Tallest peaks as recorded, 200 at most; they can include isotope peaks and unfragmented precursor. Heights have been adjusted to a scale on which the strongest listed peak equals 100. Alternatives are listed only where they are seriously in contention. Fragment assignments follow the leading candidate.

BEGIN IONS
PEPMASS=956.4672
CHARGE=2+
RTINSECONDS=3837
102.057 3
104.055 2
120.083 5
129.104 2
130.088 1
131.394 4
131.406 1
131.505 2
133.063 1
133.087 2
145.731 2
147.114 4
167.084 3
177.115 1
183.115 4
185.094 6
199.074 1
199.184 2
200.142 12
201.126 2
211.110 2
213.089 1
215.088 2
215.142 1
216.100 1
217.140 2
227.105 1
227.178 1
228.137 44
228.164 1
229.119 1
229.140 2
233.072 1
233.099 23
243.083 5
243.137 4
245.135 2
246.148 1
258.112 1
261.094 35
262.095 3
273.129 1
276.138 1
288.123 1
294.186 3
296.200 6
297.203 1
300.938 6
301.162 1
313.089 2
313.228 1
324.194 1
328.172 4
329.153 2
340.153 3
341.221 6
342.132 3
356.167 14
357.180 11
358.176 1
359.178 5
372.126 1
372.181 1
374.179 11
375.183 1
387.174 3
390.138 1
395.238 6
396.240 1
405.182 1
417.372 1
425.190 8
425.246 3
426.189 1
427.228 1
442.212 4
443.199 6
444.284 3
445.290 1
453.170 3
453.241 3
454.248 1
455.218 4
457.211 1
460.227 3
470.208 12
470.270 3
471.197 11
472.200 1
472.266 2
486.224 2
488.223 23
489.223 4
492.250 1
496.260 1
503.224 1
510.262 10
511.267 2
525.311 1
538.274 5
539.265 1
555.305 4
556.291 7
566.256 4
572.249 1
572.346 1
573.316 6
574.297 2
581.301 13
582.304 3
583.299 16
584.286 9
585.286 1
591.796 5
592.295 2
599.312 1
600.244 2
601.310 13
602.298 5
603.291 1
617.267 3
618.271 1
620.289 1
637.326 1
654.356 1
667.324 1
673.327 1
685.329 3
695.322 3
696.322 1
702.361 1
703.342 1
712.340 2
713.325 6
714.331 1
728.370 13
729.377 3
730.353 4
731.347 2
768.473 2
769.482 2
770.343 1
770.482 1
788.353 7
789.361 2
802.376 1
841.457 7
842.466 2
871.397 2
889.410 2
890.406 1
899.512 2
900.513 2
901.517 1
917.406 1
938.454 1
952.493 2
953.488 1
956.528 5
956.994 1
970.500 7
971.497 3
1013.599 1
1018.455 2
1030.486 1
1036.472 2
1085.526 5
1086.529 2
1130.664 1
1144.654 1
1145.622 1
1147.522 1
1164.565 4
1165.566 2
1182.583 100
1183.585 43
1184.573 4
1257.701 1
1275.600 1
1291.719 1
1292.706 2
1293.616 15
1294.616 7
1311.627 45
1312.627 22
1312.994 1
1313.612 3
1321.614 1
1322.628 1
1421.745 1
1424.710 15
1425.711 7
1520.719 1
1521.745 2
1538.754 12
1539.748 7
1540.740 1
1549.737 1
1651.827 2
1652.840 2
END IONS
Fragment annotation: {"102.06": "a(1)", "104.06": "M immonium", "120.08": "F immonium", "129.10": "y(1)-H2O", "130.09": "y(1)-NH3", "147.11": "y(1)", "185.09": "internal PD-CO", "200.14": "internal LN-CO", "213.09": "internal PD", "215.14": "internal IE-CO", "217.14": "internal ML-CO", "227.11": "internal EP", "228.14": "internal LN", "229.14": "internal LN 13C", "233.10": "a(2)", "243.08": "b(2)-H2O", "243.14": "internal IE", "245.14": "internal ML", "261.09": "b(2)", "262.10": "b(2) 13C", "288.12": "internal ADT", "294.19": "y(2)", "341.22": "internal LNI", "342.13": "internal EPD", "356.17": "b(3)-H2O", "357.18": "internal NIE", "359.18": "internal MLN", "374.18": "b(3)", "375.18": "b(3) 13C", "395.24": "y(3)", "396.24": "y(3) 13C", "455.22": "internal IEPD", "460.23": "a(4)", "470.21": "b(4)-H2O", "470.27": "internal LNIE", "471.20": "b(4)-NH3", "472.20": "b(4)-NH3 13C", "472.27": "internal MLNI", "488.22": "b(4)", "489.22": "b(4) 13C", "492.25": "y(4)-H2O", "510.26": "y(4)", "511.27": "y(4) 13C", "573.32": "a(5)", "581.30": "y(5)", "582.30": "y(5) 13C", "583.30": "b(5)-H2O", "584.29": "b(5)-NH3", "585.29": "b(5)-NH3 13C", "591.80": "y(10)^2+", "592.30": "y(10)^2+ 13C", "601.31": "b(5)", "673.33": "internal PDELFA", "702.36": "a(6)", "712.34": "b(6)-H2O", "713.33": "b(6)-NH3", "714.33": "b(6)-NH3 13C", "728.37": "y(6)", "729.38": "y(6) 13C", "730.35": "b(6)", "841.46": "y(7)", "842.47": "y(7) 13C", "952.49": "y(8)-H2O", "953.49": "y(8)-H2O 13C", "970.50": "y(8)", "971.50": "y(8) 13C", "1085.53": "y(9)", "1086.53": "y(9) 13C", "1164.57": "y(10)-H2O", "1165.57": "y(10)-H2O 13C", "1182.58": "y(10)", "1183.59": "y(10) 13C", "1184.57": "b(10)", "1293.62": "y(11)-H2O", "1294.62": "y(11)-H2O 13C", "1311.63": "y(11)", "1312.63": "y(11) 13C", "1424.71": "y(12)", "1425.71": "y(12) 13C", "1538.75": "y(13)", "1539.75": "y(13) 13C", "1540.74": "y(13) 13C2", "1651.83": "y(14)", "1652.84": "y(14) 13C"}
Best match: EMLNIEPDELFADTFK
Posterior probability: 0.99
PTMs: none
Formula: C86H130N18O29S
Calculated monoisotopic mass: 1910.8972 Da
Precursor error: +11.8 ppm
Share of listed intensity explained: 76%
Bond coverage: 14 of 15
Protein: Deoxyguanosinetriphosphate triphosphohydrolase (C122C_1981, A0ABM9V0U4)
Position in protein: 418-433
Order taken from the database: E1-M2
Looks chimeric with: VDFQEFMIMPVGAPTVK (2+, m/z 954.99): y(4) 444.28, y(6) 572.35, y(8) 768.47, y(9) 899.51

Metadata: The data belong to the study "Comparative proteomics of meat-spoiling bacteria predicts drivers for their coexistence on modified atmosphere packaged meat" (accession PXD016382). The sample: material: bacterial cells; medium: meat simulation medium; time: exponential growth phase. Proteins were cut into peptides with trypsin. Setup: Q Exactive HF-X, HCD.